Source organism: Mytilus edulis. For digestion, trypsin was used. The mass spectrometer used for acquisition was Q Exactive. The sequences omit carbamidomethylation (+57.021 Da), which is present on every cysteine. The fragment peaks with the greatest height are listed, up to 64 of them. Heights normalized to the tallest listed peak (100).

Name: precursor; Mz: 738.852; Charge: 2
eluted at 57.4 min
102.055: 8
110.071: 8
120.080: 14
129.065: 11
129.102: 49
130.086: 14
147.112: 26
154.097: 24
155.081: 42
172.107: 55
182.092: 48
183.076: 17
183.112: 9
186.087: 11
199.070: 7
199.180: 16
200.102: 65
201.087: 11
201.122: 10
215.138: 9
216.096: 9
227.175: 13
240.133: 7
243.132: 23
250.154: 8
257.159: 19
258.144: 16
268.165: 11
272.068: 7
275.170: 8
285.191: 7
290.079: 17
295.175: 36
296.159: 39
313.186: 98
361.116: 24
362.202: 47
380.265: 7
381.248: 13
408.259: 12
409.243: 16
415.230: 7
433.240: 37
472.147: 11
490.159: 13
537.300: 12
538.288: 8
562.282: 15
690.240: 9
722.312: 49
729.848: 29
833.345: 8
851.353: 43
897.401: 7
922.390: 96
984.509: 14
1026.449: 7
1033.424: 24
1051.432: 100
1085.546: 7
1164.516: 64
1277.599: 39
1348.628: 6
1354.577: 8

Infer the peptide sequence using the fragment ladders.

The 2+ precursor at m/z 738.852 corresponds to a neutral mass of 1475.689 Da.

The y series is read from the C-terminus and starts from water plus a proton (19.018):
y1 147.112: +128.094 = K
y2 275.170: +128.058 = Q
y3 362.202: +87.032 = S
y4 433.240: +71.038 = A
y5 562.282: +129.042 = E
y6 722.312: +160.030 = C(+57.02)
y7 851.353: +129.041 = E
y8 922.390: +71.037 = A
y9 1051.432: +129.042 = E
y10 1164.516: +113.084 = L/I
y11 1277.599: +113.083 = L/I
y12 1348.628: +71.029 = A
The gap from the last y ion to the whole peptide (MH+) is 128.07, which corresponds to Q

Beginning at a proton (1.007), read the b ions from the N-terminus:
b2 200.102: +199.095 = a gap that could be A + Q
b3 313.186: +113.084 = L/I

Record: peptide QALLEAECEASQK, matched; mass 1475.693 Da, calculated. The masses do not tell L from I, so that choice is not read from the ladders.

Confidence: secure
Peak assignments: 102.055 is immonium E, 129.102 is y1-H2O, 130.086 is y1-NH3, 147.112 is y1, 172.107 is a2, 182.092 is b2-H2O, 183.076 is b2-NH3, 199.180 is int(LL-CO), 200.102 is b2, 201.087 is int(EA), 215.138 is int(LE-CO), 216.096 is int(SQ), 227.175 is int(LL), 243.132 is int(LE), 257.159 is y2-H2O, 258.144 is y2-NH3, 272.068 is int(EC-H2O), 275.170 is y2, 285.191 is a3, 290.079 is int(EC), 295.175 is b3-H2O, 296.159 is b3-NH3, 313.186 is b3, 361.116 is int(AEC), 362.202 is y3, 408.259 is b4-H2O, 409.243 is b4-NH3, 415.230 is y4-H2O, 433.240 is y4, 490.159 is int(EAEC), 537.300 is b5-H2O, 538.288 is b5-NH3, 562.282 is y5, 722.312 is y6, 729.848 is parent-H2O^2+, 833.345 is y7-H2O, 851.353 is y7, 922.390 is y8, 1026.449 is b9-H2O, 1033.424 is y9-H2O, 1051.432 is y9, 1164.516 is y10, 1277.599 is y11, 1348.628 is y12